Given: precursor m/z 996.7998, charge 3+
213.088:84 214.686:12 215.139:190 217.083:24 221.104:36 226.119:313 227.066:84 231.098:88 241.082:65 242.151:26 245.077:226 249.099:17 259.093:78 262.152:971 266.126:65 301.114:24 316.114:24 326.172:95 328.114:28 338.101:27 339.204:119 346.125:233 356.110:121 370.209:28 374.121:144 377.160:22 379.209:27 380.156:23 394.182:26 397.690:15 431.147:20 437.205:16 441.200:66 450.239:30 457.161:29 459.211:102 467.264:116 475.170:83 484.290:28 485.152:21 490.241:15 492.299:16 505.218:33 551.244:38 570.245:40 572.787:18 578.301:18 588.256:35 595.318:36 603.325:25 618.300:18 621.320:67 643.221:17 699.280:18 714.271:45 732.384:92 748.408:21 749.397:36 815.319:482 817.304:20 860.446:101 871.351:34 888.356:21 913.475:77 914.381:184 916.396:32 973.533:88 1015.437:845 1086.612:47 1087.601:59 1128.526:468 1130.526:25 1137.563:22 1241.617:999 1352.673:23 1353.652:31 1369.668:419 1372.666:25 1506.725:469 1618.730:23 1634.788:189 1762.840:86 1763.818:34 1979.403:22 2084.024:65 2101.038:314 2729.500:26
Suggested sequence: LTEDEEGNPQLQQHQLITVTM[+31.9898]SSDSR
Assignment confidence: 90%
Modifications: dioxidation on M21 | Monoisotopic mass: 2987.3778 Da | Cleavages seen: 16 of 25 | Protein's organism: Mus musculus | Measured neutral mass: 2987.378 Da | Residues the ladder does not order: L1-T2, E3-D4, E6-N8, P9-L11, S22-D24, S25-R26
Labelled peaks: 262.152 = y_2 | 551.244 = y_5 | 714.271 = y_6 | 815.319 = y_7 | 914.381 = y_8 | 1015.437 = y_9 | 1128.526 = y_10 | 1241.617 = y_11 | 1369.668 = y_12 | 1506.725 = y_13 | 1634.788 = y_14 | 1762.840 = y_15 | 2101.038 = y_18 | 215.139 = b_2 | 459.211 = b_4 | 588.256 = b_5 | 888.356 = b_8 | 2084.024 = y_18-NH3 | 326.172 = b_3-H2O | 441.200 = b_4-H2O | 570.245 = b_5-H2O | 699.280 = b_6-H2O | 213.088 = internal TE-H2O | 217.083 = internal ED-CO | 226.119 = internal PQ | 227.066 = internal ED-H2O | 231.098 = internal TE | 241.082 = internal EE-H2O | 242.151 = internal QL | 245.077 = internal ED | 259.093 = internal EE | 266.126 = internal QH | 301.114 = internal EGN | 316.114 = internal EEG | 328.114 = internal TED-H2O | 338.101 = internal M[+31.9898]SS | 339.204 = internal PQL | 346.125 = internal TED | 356.110 = internal EDE-H2O | 370.209 = internal QLQ | 374.121 = internal EDE | 379.209 = internal HQL | 394.182 = internal QQH | 467.264 = internal PQLQ | 475.170 = internal TEDE | 595.318 = internal PQLQQ | 732.384 = internal PQLQQH

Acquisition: The sample was obtained from Mus musculus. Conditions of this sample: material: heart mitochondria; extract: digitonin, BN-PAGE gel slices. Protease for the digest: trypsin. Measured on Q Exactive. The peak lists were processed by MaxQuant, which moves fragments of known charge to their 1+ m/z.